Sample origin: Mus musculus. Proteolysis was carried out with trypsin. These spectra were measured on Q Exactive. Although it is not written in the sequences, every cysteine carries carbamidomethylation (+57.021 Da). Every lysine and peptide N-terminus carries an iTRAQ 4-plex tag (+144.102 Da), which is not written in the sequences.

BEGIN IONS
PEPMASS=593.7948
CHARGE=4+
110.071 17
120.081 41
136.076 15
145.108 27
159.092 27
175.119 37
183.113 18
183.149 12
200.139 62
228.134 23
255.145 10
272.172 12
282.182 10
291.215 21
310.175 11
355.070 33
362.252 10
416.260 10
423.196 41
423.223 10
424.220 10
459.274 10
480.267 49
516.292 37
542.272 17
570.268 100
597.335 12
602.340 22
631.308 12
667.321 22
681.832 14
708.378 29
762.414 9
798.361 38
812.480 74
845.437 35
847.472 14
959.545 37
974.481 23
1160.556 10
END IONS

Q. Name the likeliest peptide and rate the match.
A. YDFPMLVTTWEHDLPAHR - 99%

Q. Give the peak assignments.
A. 570.268: b3 | 480.267: y4 | 120.081: imm(F) | 423.196: b2 | 798.361: b5 | 175.119: y1 | 845.437: y7 | 708.378: y6 | 159.092: imm(W) | 145.108: intact tag | 974.481: y8 | 667.321: b4 | 110.071: imm(H) | 542.272: a3 | 136.076: imm(Y) | 681.832: y11(2+) | 631.308: y10(2+) | 1160.556: y9 | 423.223: y7(2+) | 282.182: internal LPA